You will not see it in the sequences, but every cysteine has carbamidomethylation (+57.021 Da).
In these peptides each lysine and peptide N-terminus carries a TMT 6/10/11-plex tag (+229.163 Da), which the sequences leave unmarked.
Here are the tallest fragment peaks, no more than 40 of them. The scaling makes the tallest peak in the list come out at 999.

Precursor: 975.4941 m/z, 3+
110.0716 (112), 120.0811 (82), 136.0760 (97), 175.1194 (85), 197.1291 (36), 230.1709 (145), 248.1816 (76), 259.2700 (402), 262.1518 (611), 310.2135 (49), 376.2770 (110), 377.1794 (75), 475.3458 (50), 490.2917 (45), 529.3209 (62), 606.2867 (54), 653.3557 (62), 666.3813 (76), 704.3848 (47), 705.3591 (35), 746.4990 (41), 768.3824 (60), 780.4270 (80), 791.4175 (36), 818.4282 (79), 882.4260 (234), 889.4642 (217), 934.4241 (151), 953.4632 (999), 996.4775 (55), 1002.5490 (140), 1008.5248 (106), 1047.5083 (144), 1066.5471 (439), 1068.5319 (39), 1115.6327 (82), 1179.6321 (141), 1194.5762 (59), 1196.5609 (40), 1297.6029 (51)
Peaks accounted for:
| m/z | ion |
|---|---|
| 175.1194 | y1+ +R |
| 262.1518 | y2+ +S |
| 377.1794 | y3+ +N[Deamidated] |
| 606.2867 | y5+ +TQ |
| 705.3591 | y6+ +V |
| 996.4775 | y8+ +YQ |
| 1196.5609 | y10+ +EA |
| 1297.6029 | y11+ +T |
| 490.2917 | b2+ +M[Oxidation]L |
| 653.3557 | b3+ +Y |
| 768.3824 | b4+ +D |
| 882.4260 | b5+ +N |
| 953.4632 | b6+ +A |
| 1066.5471 | b7+ +L |
| 1179.6321 | b8+ +L |
| 704.3848 | b4-CH4SO+ |
| 818.4282 | b5-CH4SO+ |
| 889.4642 | b6-CH4SO+ |
| 1002.5490 | b7-CH4SO+ |
| 1115.6327 | b8-CH4SO+ |
| 136.0760 | imm Y |
| 230.1709 | tag ion |
Rank 1: M[Oxidation]LYDNALLLTAYTEAYQVTQN[Deamidated]SR
Assignment confidence: 99%
Mods: oxidation on M1 and deamidation on N21; Elemental formula: C126[13C]4H203N30[15N]O43S; Precursor error: +4.4 ppm; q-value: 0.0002; From protein: Uncharacterized protein YyaL (yyaL, P37512); Protein positions: 271-293; Taxon: Bacillus subtilis; Order not fixed by the main ion series: M1-L2, L9-Y12, E14-A15, Y16-Q17, T19-Q20

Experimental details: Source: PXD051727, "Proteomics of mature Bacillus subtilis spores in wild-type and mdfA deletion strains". Source species: Bacillus subtilis PY79. Conditions of this sample: strain: PY79; material: mature spores; extract: high pH reversed-phase peptide fraction; fraction: 4. The enzyme used for digestion was trypsin. The instrument used was Orbitrap Fusion.